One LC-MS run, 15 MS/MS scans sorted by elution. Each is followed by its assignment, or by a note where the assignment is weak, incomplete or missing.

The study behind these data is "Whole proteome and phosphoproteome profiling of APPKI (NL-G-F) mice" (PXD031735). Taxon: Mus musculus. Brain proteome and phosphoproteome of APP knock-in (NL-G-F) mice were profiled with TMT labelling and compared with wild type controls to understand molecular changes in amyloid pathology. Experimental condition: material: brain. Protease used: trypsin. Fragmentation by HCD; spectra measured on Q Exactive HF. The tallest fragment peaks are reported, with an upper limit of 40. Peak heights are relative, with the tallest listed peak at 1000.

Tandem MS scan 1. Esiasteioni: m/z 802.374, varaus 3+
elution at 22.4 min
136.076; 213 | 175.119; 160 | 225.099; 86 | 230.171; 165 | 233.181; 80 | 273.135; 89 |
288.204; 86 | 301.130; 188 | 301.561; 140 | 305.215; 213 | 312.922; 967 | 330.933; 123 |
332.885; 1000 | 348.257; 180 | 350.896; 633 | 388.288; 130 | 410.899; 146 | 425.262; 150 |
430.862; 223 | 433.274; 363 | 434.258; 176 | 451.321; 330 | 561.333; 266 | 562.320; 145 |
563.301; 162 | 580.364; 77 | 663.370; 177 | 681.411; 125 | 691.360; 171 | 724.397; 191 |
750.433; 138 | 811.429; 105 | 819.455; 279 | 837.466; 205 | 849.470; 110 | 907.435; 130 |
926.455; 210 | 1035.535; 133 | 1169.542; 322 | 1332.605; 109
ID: (tmtpro)-QQYSDQDYHSS(ph)TEK(tmtpro) isolated at M+1 - 0.85; or (tmtpro)-QQYSDQDYHS(ph)STEK(tmtpro) isolated at M+1 - 0.10
The peaks do not settle the modification site.
Formula: C87[13C]14H153N22[15N]4O39P
Annotation under the best match: b1 = 433.274, y1 = 451.321, b7 = 1169.542, b2 = 561.333, tag ion = 305.215, immonium Y = 136.076, b5 = 926.455, y5-H3PO4 = 837.466, b3 = 724.397, y4-H3PO4 = 750.433, y3 = 681.411, b8 = 1332.605, b4 = 811.429, y2 = 580.364

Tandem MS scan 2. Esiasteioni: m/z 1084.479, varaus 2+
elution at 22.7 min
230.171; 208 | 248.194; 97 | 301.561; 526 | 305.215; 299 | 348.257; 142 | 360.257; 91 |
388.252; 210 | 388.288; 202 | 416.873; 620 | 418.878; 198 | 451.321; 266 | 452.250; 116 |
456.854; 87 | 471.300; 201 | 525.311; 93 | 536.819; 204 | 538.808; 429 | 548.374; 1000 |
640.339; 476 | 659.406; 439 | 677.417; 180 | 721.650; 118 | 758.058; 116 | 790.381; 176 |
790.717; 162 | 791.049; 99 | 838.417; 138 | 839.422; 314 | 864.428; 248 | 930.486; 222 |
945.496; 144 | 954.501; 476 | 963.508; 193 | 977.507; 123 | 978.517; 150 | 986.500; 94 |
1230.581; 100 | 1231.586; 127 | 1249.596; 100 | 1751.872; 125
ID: (tmtpro)-M(ox)HDS(ph)HLSS(ph)DEPK(tmtpro) isolated at M+1 - 0.30; or (tmtpro)-M(ox)HDS(ph)HLS(ph)SDEPK(tmtpro) isolated at M+1 - 0.20; or (tmtpro)-M(ox)HDSHLS(ph)S(ph)DEPK(tmtpro) isolated at M+1 - 0.15; or another sequence or form - 0.35
The peaks do not settle the modification site.
Annotation under the best match: y2 = 548.374, b3-CH4SO = 640.339, y3-H2O = 659.406, tag ion = 305.215, y1 = 451.321, y3 = 677.417, b1 = 452.250, b2-CH4SO = 525.311

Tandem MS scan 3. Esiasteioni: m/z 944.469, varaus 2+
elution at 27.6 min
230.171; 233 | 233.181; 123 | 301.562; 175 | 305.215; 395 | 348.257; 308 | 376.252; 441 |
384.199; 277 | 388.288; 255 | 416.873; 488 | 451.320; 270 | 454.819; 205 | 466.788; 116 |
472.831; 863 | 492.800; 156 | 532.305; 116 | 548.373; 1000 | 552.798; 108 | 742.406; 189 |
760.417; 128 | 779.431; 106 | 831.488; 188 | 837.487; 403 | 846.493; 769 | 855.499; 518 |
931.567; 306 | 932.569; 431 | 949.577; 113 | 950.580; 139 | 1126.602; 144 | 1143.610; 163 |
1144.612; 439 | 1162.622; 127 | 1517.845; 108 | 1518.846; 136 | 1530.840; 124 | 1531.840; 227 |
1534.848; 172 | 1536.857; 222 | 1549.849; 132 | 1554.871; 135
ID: (tmtpro)-ASS(ph)LDTRGS(ph)PK(tmtpro) isolated at M+1 - 0.25; or (tmtpro)-AS(ph)SLDTRGS(ph)PK(tmtpro) isolated at M+1 - 0.10; or (tmtpro)-ASS(ph)LDT(ph)RGSPK(tmtpro) isolated at M+1 - 0.10; or another sequence or form - 0.55
The peaks do not settle the modification site.
Annotation under the best match: y2 = 548.373, b1 = 376.252, y6-H3PO4 isotope = 932.569, tag ion = 305.215, a1 = 348.257, y6-H3PO4 = 931.567, y1 = 451.320, b5-H3PO4 = 760.417, b3-H3PO4 = 532.305

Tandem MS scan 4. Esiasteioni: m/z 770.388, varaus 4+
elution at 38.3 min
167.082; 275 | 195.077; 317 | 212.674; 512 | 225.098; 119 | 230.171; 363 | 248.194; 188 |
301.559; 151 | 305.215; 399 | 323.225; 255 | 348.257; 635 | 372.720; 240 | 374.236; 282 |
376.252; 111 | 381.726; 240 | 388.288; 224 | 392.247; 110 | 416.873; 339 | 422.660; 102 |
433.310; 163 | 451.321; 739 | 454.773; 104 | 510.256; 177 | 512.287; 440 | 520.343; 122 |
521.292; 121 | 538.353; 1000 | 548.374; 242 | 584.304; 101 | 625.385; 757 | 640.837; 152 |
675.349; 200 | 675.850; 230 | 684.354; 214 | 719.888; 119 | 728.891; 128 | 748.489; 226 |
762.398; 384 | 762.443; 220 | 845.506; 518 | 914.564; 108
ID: (tmtpro)-RQLS(ph)HDQESVGPPSLDGQHSSK(tmtpro) isolated at M+1 - 0.90
Formula: C114[13C]14H208N35[15N]4O46P | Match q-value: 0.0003
Annotation: y2 = 538.353, y3 = 625.385, y1 = 451.321, b6-H3PO4++ = 512.287, tag ion = 305.215, b11-H3PO4++ = 762.398, y4++ = 381.726, y4-H2O++ = 372.720, y4 = 762.443, b9-H3PO4++ = 684.354, internal PPSLD = 510.256, y1-H2O = 433.310, b8-H3PO4++ = 640.837, y11++ = 728.891, y2-H2O = 520.343, y11-H2O++ = 719.888, internal HS = 225.098, b5-H3PO4++ = 454.773

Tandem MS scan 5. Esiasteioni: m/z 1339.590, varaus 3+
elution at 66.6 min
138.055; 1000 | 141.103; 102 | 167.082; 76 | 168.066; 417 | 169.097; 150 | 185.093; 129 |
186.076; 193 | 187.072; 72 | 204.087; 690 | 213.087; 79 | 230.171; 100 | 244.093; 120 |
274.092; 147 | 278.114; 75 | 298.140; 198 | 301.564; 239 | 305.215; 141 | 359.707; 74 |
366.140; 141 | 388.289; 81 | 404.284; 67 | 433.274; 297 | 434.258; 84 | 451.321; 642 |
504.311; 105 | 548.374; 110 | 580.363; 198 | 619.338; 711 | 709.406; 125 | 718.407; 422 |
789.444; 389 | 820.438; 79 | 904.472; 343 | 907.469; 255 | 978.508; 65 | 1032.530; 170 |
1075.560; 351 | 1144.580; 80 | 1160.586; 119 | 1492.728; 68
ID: (tmtpro)-ENAERLMDDNDSENNQESMPSLS(ph)FRQTMWR isolated at M+2 - 0.15; or (tmtpro)-ENAERLMDDNDSENNQESMPS(ph)LSFRQTMWR isolated at M+2 - 0.15; or (tmtpro)-ENAERLMDDNDS(ph)ENNQESMPSLSFRQTMWR isolated at M+2 - 0.10; or (tmtpro)-ENAERLMDDNDSENNQES(ph)MPSLSFRQTMWR isolated at M+2 - 0.10; or another sequence or form - 0.50
The peaks do not settle the modification site.
Annotation under the best match: b3 = 619.338, b5 = 904.472, tag ion = 305.215, b1 = 434.258, b10 = 1492.728

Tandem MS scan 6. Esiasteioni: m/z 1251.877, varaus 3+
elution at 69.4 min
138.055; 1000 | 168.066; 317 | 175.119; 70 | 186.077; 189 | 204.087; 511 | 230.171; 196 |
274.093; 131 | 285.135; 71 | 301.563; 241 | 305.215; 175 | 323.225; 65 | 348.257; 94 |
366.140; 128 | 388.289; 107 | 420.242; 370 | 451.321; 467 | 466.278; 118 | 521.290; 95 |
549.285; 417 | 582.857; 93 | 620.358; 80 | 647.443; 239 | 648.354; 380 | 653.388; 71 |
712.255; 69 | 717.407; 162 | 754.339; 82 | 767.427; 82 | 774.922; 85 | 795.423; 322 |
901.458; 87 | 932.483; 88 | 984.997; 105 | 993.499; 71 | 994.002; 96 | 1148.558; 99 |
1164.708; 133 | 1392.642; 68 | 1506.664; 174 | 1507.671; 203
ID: (tmtpro)-DEVFHTDQDDPS(ph)SS(ph)DDEGM(ox)PYTRPVK(tmtpro) isolated at M+2 - 0.35; or (tmtpro)-DEVFHTDQDDPS(ph)S(ph)SDDEGM(ox)PYTRPVK(tmtpro) isolated at M+2 - 0.30; or (tmtpro)-DEVFHTDQDDPSS(ph)S(ph)DDEGM(ox)PYTRPVK(tmtpro) isolated at M+2 - 0.20; or another sequence or form - 0.15
The peaks do not settle the modification site.
Annotation under the best match: y1 = 451.321, b2 = 549.285, b3 = 648.354, b1 = 420.242, b4 = 795.423, y3 = 647.443, b10 isotope = 1507.671, tag ion = 305.215, b10 = 1506.664, y7 = 1164.708, b7 = 1148.558, a2 = 521.290, y7++ = 582.857, b5 = 932.483, a4 = 767.427, a3 = 620.358

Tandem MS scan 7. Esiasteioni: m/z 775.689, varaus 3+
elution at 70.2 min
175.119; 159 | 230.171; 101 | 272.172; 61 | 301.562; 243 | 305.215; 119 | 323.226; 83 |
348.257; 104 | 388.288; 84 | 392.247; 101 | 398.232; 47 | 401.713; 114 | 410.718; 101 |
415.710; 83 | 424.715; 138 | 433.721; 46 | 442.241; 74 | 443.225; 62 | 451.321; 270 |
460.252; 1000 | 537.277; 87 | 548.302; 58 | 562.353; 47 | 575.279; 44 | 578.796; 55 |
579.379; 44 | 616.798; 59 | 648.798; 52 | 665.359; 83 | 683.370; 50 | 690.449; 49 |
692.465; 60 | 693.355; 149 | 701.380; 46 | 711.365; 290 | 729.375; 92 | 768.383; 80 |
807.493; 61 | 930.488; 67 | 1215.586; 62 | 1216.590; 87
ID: (tmtpro)-SSSYHVS(ph)M(ox)DLLEDPTSR isolated at M+1 - 0.70; or (tmtpro)-SSS(ph)YHVSM(ox)DLLEDPTSR isolated at M+1 - 0.10; or (tmtpro)-SS(ph)SYHVSM(ox)DLLEDPTSR isolated at M+1 - 0.05
The peaks do not settle the modification site.
Annotation under the best match: y4 = 460.252, b4-H2O = 711.365, y1 = 175.119, b5-H2O++ = 424.715, tag ion = 305.215, b1 = 392.247, b4 = 729.375, y4-H2O = 442.241, y8 = 930.488, y4-NH3 = 443.225, b3-H2O = 548.302, b9-H3PO4++ = 648.798, a4 = 701.380, b5++ = 433.721, y5 = 575.279

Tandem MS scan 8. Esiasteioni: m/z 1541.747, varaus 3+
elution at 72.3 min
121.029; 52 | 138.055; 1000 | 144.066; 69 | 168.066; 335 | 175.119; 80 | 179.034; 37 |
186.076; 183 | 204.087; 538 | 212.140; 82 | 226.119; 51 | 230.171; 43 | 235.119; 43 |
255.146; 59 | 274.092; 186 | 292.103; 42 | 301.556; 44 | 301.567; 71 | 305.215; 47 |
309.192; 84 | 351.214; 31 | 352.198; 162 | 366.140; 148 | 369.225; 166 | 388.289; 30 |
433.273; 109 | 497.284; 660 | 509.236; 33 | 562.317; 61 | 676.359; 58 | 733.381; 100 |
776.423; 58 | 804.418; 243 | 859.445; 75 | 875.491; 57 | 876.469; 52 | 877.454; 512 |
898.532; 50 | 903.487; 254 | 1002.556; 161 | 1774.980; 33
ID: (tmtpro)-QENGAVVPLQAGDGEEGPAPQPHS(ph)PPSTK(tmtpro)T(ph)PPAN(deam)GAPPR isolated at M+1 - 0.90
Formula: C181[13C]14H309N51[15N]4O70P2
Annotation: y5 = 497.284, y9 = 877.454, b6 = 903.487, b5 = 804.418, y3 = 369.225, y3-NH3 = 352.198, b7 = 1002.556, b1 = 433.273, b4 = 733.381, y1 = 175.119, b2 = 562.317, y2-NH3 = 255.146, a5 = 776.423, b3 = 676.359, a6 = 875.491, internal PQ = 226.119, tag ion = 305.215, internal PH = 235.119, y15-H3PO4 = 1774.980, internal PPAN(deam)GA = 509.236, y3-H2O = 351.214

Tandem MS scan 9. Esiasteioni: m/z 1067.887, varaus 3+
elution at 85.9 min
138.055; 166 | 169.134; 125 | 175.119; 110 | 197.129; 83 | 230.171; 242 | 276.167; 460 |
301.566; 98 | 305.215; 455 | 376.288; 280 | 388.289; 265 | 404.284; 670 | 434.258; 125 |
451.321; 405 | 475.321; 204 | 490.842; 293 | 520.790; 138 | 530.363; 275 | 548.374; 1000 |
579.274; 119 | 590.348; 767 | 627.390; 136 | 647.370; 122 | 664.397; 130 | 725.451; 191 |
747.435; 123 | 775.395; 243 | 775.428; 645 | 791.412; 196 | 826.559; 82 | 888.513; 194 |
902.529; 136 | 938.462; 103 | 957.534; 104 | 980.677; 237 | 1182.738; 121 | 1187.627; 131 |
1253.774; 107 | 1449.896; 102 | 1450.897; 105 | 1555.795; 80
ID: (tmtpro)-VADGQIS(ph)TEVS(ph)EAPVASDK(tmtpro)PK(tmtpro) isolated at M+1 - 0.60; or (tmtpro)-VADGQIST(ph)EVS(ph)EAPVASDK(tmtpro)PK(tmtpro) isolated at M+1 - 0.35
The peaks do not settle the modification site.
Annotation under the best match: y2 = 548.374, b3 = 590.348, b1 = 404.284, b5 = 775.428, tag ion = 305.215, y1 = 451.321, y3++ = 490.842, a1 = 376.288, y2-H2O = 530.363, y3 = 980.677, b2 = 475.321, b6 = 888.513, y8++ = 725.451, y6++ = 627.390, internal PVASDK(tmtpro) = 902.529, b9-H3PO4 = 1187.627, internal PV-CO = 169.134, a5 = 747.435, b4 = 647.370, y5 = 1182.738, y6 = 1253.774, y8 isotope = 1450.897, b7-H3PO4 = 957.534, y8 = 1449.896, internal PV = 197.129

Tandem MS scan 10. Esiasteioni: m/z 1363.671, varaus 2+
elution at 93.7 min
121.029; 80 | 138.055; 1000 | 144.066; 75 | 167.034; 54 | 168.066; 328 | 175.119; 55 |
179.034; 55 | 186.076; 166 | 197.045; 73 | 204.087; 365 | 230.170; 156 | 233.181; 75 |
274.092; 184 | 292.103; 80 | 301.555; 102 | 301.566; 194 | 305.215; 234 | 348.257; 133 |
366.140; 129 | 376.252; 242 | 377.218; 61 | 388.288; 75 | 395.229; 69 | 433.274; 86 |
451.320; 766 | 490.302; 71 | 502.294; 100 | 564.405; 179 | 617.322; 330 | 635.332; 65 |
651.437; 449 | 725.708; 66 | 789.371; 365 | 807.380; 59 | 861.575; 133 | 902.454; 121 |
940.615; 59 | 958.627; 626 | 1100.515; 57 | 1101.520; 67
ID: (tmtpro)-AGS(ph)DGDIM(ox)DSSTETPPISIK(tmtpro) isolated at M+1 - 0.80; or (tmtpro)-AGSDGDIM(ox)DSSTET(ph)PPISIK(tmtpro) isolated at M+1 - 0.10
The peaks do not settle the modification site.
Annotation under the best match: y1 = 451.320, y6 = 958.627, y3 = 651.437, b6-H3PO4 = 789.371, b4-H3PO4 = 617.322, b1 = 376.252, tag ion = 305.215, y2 = 564.405, y5 = 861.575, a1 = 348.257, b7-H3PO4 = 902.454, b3-H3PO4 = 502.294, b2 = 433.274, internal PPIS = 395.229, y6-H2O = 940.615

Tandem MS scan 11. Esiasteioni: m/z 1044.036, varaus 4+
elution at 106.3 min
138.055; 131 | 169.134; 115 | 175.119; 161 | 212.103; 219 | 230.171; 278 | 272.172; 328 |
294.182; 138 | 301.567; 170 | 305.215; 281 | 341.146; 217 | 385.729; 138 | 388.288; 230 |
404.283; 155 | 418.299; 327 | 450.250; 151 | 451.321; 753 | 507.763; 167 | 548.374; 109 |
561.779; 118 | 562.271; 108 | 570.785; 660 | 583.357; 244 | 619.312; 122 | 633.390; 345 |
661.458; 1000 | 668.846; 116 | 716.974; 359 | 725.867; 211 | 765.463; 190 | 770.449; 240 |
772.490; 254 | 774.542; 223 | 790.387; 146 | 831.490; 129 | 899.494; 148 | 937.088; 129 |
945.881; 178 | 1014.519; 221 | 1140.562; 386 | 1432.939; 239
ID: (tmtpro)-ITNHEDGS(ph)PVNEPNETT(ph)PLTEPEK(tmtpro)LPLK(tmtpro) isolated at M+1 - 0.80; or (tmtpro)-ITNHEDGS(ph)PVNEPNET(ph)TPLTEPEK(tmtpro)LPLK(tmtpro) isolated at M+1 - 0.15
The peaks do not settle the modification site.
Annotation under the best match: y3 = 661.458, y1 = 451.321, b8-H3PO4++ = 570.785, b8-H3PO4 = 1140.562, y7++ = 716.974, b3 = 633.390, b1 = 418.299, tag ion = 305.215, y8-H2O++ = 772.490, b4 = 770.449, y7 = 1432.939, y4 = 774.542, b6 = 1014.519, internal PN = 212.103, internal NEP = 341.146, b11-H3PO4++ = 725.867, b6++ = 507.763, b5++ = 450.250, b5 = 899.494, b12-H3PO4++ = 790.387, b4++ = 385.729, y11++ = 937.088, b9-H3PO4++ = 619.312, b10-H3PO4++ = 668.846

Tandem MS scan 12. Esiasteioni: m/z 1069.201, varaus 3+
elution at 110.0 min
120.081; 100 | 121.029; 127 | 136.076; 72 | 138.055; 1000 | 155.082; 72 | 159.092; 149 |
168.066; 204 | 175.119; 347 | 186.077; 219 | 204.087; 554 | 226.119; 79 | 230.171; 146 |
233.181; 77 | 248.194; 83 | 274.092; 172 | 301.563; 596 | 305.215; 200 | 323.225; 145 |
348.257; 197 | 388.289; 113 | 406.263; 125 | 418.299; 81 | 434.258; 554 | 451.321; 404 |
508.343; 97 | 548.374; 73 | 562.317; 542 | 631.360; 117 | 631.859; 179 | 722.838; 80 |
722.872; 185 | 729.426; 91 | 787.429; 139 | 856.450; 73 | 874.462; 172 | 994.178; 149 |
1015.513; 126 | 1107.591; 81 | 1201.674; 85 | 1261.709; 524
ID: (tmtpro)-EQPQSSS(ph)GESWELLPGK(tmtpro)EELER isolated at M+2 - 0.40; or (tmtpro)-EQPQSS(ph)SGESWELLPGK(tmtpro)EELER isolated at M+2 - 0.25; or (tmtpro)-EQPQSSSGES(ph)WELLPGK(tmtpro)EELER isolated at M+2 - 0.20
The peaks do not settle the modification site.
Annotation under the best match: b1 = 434.258, b2 = 562.317, y8 = 1261.709, y1 = 175.119, tag ion = 305.215, y8++ isotope = 631.859, b5 = 874.462, immonium W = 159.092, b4 = 787.429, a1 = 406.263, y8++ = 631.360, b5-H2O = 856.450

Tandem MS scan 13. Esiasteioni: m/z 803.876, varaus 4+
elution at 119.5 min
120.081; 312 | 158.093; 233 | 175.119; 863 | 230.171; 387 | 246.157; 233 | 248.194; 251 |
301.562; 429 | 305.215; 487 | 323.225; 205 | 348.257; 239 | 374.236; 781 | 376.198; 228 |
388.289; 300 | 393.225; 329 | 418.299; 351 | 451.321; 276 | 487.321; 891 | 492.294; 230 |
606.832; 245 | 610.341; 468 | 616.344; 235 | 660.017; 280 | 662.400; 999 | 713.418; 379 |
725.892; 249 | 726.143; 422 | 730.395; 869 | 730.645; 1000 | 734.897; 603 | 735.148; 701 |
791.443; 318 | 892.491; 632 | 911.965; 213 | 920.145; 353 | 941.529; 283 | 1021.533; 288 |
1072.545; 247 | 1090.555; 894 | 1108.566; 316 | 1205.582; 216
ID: not identified

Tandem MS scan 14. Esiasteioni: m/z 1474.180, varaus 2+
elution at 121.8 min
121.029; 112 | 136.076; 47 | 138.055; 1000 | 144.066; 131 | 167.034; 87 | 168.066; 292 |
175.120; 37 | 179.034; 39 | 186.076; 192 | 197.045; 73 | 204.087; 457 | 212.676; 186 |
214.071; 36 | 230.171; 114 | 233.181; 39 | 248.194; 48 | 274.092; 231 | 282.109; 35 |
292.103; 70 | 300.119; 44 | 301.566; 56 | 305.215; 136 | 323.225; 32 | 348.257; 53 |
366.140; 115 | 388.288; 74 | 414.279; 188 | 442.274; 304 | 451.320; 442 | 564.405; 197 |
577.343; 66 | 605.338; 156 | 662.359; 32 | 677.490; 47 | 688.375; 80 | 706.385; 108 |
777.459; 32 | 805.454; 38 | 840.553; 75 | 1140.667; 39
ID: (tmtpro)-HYTVGS(ph)YDSFDAPS(ph)DYIIK(tmtpro) isolated at M+1 - 0.25; or (tmtpro)-HYTVGSYDS(ph)FDAPS(ph)DYIIK(tmtpro) isolated at M+1 - 0.20; or (tmtpro)-HYTVGSY(ph)DS(ph)FDAPSDYIIK(tmtpro) isolated at M+1 - 0.10; or (tmtpro)-HYTVGS(ph)YDS(ph)FDAPSDYIIK(tmtpro) isolated at M+1 - 0.10; or another sequence or form - 0.35
The peaks do not settle the modification site.
Annotation under the best match: y1 = 451.320, b1 = 442.274, y2 = 564.405, a1 = 414.279, b2 = 605.338, tag ion = 305.215, b3 = 706.385, b3-H2O = 688.375, y4 = 840.553, a2 = 577.343, y3 = 677.490, immonium Y = 136.076, b4 = 805.454, a4 = 777.459

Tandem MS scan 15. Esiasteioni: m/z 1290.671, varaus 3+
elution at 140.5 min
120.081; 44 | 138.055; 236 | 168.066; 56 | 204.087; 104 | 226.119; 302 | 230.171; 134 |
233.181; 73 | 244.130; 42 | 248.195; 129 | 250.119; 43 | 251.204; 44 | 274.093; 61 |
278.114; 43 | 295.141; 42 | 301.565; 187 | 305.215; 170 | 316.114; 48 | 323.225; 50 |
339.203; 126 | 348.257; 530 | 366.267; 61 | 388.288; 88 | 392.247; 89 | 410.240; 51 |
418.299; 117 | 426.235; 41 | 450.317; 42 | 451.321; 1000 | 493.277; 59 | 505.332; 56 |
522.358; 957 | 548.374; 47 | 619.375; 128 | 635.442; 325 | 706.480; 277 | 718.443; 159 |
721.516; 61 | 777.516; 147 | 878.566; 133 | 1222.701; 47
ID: (tmtpro)-LSNVS(ph)SSGSINLLES(ph)PQLATLAEDVTAALAK(tmtpro) isolated at M+2 - 0.20; or (tmtpro)-LSNVSS(ph)SGSINLLES(ph)PQLATLAEDVTAALAK(tmtpro) isolated at M+2 - 0.20; or (tmtpro)-LSNVSSS(ph)GSINLLES(ph)PQLATLAEDVTAALAK(tmtpro) isolated at M+2 - 0.15; or (tmtpro)-LSNVSSSGS(ph)INLLES(ph)PQLATLAEDVTAALAK(tmtpro) isolated at M+2 - 0.05; or another sequence or form - 0.40
The peaks do not settle the modification site.
Annotation under the best match: y1 = 451.321, y2 = 522.358, y3 = 635.442, internal PQ = 226.119, y4 = 706.480, tag ion = 305.215, b4 = 718.443, y5 = 777.516, y6 = 878.566, b3 = 619.375, internal PQL = 339.203, b1 = 418.299, b2 = 505.332, internal PQLA = 410.240, internal AED = 316.114, internal TAA = 244.130